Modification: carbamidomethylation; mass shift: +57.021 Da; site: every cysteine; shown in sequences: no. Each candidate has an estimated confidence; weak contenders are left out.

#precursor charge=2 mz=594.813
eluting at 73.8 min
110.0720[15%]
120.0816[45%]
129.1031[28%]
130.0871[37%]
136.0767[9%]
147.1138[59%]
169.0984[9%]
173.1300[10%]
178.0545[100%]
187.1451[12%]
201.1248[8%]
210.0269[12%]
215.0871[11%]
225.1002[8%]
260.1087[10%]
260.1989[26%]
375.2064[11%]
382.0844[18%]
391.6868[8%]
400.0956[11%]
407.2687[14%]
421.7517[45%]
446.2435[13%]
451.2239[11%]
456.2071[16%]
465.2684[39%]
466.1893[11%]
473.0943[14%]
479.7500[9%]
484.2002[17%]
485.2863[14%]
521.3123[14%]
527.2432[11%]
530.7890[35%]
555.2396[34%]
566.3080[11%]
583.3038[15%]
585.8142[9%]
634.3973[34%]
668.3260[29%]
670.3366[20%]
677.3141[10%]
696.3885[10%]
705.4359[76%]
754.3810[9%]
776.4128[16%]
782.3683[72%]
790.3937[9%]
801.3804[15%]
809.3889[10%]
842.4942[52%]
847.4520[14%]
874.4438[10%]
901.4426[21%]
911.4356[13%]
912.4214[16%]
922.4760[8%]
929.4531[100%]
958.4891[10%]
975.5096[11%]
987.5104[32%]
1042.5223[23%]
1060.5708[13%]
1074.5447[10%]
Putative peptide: GAMSHALNFIK (99%)
PTMs: none | Chemical formula: C53H85N15O14S | Share of listed intensity explained: 58% | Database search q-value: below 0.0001 | From protein: Villin-1 (VIL1, P09327) | Neutral mass: 1187.611 Da
Interpreted peaks:
110.0720: Imm-H
120.0816: Imm-F
129.1031: y1-H2O
130.0871: y1-NH3
147.1138: y1
225.1002: int(SH)
260.1087: b3
260.1989: y2
375.2064: int(LNF)
391.6868: b8²⁺
407.2687: y3
421.7517: y7²⁺
446.2435: int(ALNF)
456.2071: a5
465.2684: y8²⁺
466.1893: b5-H2O
484.2002: b5
521.3123: y4
527.2432: a6
530.7890: y9²⁺
555.2396: b6
566.3080: y10²⁺
585.8142: p-H2O²⁺
634.3973: y5
668.3260: b7
705.4359: y6
782.3683: b8
842.4942: y7
911.4356: b9-H2O
1042.5223: b10
1060.5708: y9

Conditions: The sample was obtained from Homo sapiens. Recorded for this sample: strain: Huh7.5; material: hepatoma cells; treatment: transfected with eYFP-ATZ; extract: GFP-Trap pull-down of eYFP-ATZ. The proteins were cleaved with trypsin. These are HCD spectra.